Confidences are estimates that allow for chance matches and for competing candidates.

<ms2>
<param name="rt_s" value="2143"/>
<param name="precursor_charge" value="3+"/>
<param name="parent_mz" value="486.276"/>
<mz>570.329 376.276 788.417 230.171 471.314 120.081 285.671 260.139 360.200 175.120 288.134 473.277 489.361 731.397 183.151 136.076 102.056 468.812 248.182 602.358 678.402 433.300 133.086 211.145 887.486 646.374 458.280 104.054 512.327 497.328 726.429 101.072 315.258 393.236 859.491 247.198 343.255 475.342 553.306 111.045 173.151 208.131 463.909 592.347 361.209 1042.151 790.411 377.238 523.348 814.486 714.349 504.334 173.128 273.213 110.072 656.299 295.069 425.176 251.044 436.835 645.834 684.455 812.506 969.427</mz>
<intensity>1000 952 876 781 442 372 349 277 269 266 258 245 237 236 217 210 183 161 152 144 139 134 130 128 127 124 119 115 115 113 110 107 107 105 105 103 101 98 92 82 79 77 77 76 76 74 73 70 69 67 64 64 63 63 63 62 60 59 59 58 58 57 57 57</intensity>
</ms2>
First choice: (+229.16)-LQMEGVPLGQR (prob. 0.99)
Mods: a TMT 6/10/11-plex tag on the N-terminus
Calculated mass: 1455.8071 Da
Matched intensity: 49%
Bonds covered: 9 of 10
Protein's organism: Mus musculus
Neutral mass: 1455.806 Da
Order not shown by the fragments: G9-Q10
Matched peaks: 175.120 is y1; 360.200 is y3; 473.277 is y4; 570.329 is y5; 285.671 is y5^2+; 726.429 is y7; 343.255 is b1; 471.314 is b2; 602.358 is b3; 731.397 is b4; 788.417 is b5; 887.486 is b6; 553.306 is y5-17; 315.258 is a1; 859.491 is a6; 101.072 is immonium Q; 102.056 is immonium E; 104.054 is immonium M; 230.171 is cleaved tag

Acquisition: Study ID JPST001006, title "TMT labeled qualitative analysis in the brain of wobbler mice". Organism(s): Mus musculus. Conditions of this sample: material: brain; tmt mix: wobbler and wild type; fraction: 12. The protease here was trypsin. Data acquired on Q Exactive.